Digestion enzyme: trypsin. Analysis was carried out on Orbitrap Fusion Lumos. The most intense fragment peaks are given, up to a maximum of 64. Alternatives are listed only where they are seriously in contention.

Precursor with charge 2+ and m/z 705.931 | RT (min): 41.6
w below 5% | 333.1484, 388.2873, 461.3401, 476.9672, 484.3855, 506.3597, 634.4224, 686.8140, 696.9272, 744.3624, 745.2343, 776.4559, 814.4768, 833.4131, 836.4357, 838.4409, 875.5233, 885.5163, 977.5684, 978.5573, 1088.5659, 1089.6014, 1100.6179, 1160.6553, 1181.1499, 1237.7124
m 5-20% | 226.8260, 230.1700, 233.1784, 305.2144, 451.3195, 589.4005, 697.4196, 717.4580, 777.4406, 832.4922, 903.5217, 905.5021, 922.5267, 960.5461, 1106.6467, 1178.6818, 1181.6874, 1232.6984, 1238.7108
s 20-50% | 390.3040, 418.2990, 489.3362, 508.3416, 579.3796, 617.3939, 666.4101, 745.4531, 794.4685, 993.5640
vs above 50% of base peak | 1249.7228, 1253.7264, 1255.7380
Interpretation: [TMTpro]-LAQQSAGK[TMTpro] (0.99)
Formula: C49[13C]14H109N13[15N]4O18
Calculated mass: 1409.8488 Da
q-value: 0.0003
Order not shown by the fragments: none
Peak labels: 451.3195 -> y_1 +K[TMTpro], 508.3416 -> y_2 +G, 579.3796 -> y_3 +A, 666.4101 -> y_4 +S, 794.4685 -> y_5 +Q, 922.5267 -> y_6 +Q, 993.5640 -> y_7 +A, 418.2990 -> b_1 +[TMTpro]-L, 489.3362 -> b_2 +A, 617.3939 -> b_3 +Q, 745.4531 -> b_4 +Q, 832.4922 -> b_5 +S, 903.5217 -> b_6 +A, 960.5461 -> b_7 +G, 776.4559 -> y_5-H2O, 777.4406 -> y_5-NH3, 905.5021 -> y_6-NH3, 814.4768 -> b_5-H2O, 885.5163 -> b_6-H2O, 390.3040 -> a_1, 461.3401 -> a_2, 589.4005 -> a_3, 717.4580 -> a_4, 875.5233 -> a_6, 696.9272 -> prec-H2O²⁺, 697.4196 -> prec-NH3²⁺, 305.2144 -> intact tag